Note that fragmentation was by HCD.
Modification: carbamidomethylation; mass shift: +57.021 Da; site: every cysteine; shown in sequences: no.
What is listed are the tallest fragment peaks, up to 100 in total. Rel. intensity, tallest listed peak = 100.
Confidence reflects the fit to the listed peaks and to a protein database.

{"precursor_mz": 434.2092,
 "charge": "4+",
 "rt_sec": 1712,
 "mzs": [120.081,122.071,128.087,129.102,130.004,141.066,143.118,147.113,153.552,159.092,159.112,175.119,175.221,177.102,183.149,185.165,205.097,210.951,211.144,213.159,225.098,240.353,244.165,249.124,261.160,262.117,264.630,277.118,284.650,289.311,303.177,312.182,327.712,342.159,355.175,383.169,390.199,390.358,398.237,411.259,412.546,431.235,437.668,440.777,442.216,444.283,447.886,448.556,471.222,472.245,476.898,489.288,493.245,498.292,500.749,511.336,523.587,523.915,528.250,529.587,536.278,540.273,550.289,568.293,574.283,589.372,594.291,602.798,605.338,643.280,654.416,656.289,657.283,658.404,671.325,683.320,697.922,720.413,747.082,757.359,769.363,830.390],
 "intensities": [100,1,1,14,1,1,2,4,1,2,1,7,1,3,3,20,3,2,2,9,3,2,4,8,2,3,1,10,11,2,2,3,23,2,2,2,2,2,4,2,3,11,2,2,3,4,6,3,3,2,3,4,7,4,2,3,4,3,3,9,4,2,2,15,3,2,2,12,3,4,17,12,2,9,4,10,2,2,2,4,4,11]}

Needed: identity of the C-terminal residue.
Arginine (R)

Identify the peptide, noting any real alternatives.
FGTSHGFGLFDHQQR (99%)

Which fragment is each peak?
immonium F (120.081), y1 (175.119), a2 (177.102), b2 (205.097), int(SH) (225.098), int(LF) (261.160), int(GFG) (262.117), y4^2 (284.650), y2 (303.177), y5^2 (342.159), int(GTSH) (383.169), y3 (431.235), y11^3 (447.886), y7^2 (472.245), y12^3 (476.898), y8^2 (500.749), y14^3 (529.587), y4 (568.293), y9^2 (574.283), y10-17^2 (594.291), y10^2 (602.798), y11^2 (671.325), y5 (683.320), y6 (830.390)

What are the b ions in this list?
b2.

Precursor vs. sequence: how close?
A theoretical m/z of 434.2090 puts the error at +0.4 ppm.